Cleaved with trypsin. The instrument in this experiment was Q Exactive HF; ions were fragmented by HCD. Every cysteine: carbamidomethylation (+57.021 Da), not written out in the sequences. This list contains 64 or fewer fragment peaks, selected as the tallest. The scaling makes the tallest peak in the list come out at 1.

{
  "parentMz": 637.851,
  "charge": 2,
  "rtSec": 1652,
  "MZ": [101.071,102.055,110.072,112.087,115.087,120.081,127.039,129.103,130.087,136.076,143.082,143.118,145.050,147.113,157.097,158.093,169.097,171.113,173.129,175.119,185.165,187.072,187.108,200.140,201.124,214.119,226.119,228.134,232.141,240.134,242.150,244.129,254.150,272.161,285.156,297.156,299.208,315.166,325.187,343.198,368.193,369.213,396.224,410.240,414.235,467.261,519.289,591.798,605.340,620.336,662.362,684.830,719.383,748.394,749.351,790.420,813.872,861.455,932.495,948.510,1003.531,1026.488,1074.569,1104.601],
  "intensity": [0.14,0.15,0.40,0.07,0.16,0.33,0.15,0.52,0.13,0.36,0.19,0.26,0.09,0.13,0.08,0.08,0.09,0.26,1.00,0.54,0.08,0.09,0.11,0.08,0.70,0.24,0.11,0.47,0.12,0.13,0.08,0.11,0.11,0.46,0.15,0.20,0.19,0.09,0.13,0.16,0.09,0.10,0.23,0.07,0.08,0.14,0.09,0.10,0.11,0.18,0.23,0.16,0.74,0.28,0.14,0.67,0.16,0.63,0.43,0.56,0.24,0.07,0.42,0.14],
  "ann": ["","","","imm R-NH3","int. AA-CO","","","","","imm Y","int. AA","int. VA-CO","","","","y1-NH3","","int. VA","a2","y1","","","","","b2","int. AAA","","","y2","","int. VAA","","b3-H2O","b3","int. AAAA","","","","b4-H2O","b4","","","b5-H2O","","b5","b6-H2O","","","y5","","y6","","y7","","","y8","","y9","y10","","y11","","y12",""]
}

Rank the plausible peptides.
TVAAAAAGGPYLGR
Confidence in the match: firm

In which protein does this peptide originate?
Non-specific lipid-transfer protein (LOC123094178, A0A3B5Z0P4, Triticum aestivum), residues 87 to 100; the same sequence is also encoded elsewhere (other genes: 1).

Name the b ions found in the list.
b2, b3, b4 and b5.

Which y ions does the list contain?
y1, y2, y5, y6, y7, y8, y9, y10, y11 and y12.